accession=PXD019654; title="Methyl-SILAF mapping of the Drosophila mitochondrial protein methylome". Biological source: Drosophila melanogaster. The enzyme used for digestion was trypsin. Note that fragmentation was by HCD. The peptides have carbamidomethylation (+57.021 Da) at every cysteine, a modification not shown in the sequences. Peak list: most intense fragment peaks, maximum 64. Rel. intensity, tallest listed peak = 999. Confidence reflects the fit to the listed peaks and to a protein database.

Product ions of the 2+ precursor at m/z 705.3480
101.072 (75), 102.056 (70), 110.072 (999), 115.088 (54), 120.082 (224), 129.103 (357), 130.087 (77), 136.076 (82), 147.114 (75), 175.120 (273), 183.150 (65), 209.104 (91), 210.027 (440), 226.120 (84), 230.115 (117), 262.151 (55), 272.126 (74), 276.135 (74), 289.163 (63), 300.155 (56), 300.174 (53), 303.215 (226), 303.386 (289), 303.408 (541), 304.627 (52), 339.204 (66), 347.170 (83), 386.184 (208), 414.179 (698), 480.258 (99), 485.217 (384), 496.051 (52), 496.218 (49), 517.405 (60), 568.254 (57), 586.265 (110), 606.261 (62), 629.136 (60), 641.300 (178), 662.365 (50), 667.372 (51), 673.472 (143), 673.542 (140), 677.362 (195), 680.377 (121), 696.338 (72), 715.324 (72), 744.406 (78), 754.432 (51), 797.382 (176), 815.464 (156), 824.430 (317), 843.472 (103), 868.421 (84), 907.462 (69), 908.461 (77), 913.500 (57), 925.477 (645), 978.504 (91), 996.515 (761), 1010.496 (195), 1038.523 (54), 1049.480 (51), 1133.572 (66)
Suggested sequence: (fo)-TFHATFSTADRK, probable, 90%
Modifications: formylation on the N-terminus; Error: +5.6 ppm; Intensity explained: 56%; Bond coverage: 7 of 11; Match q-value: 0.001; Species: Drosophila melanogaster; Measured neutral mass: 1408.681 Da
Matched peaks:
102.056  a(1)
110.072  H immonium
120.082  F immonium
129.103  y(1)-H2O
130.087  y(1)-NH3
147.114  y(1)
209.104  HA internal
303.215  y(2)
386.184  a(3)
414.179  b(3)
485.217  b(4)
568.254  b(5)-H2O
586.265  b(5)
677.362  y(6)
696.338  precursor-H2O++
715.324  b(6)-H2O
824.430  y(7)
907.462  y(8)-H2O
908.461  y(8)-NH3
925.477  y(8)
978.504  y(9)-H2O
996.515  y(9)
1133.572  y(10)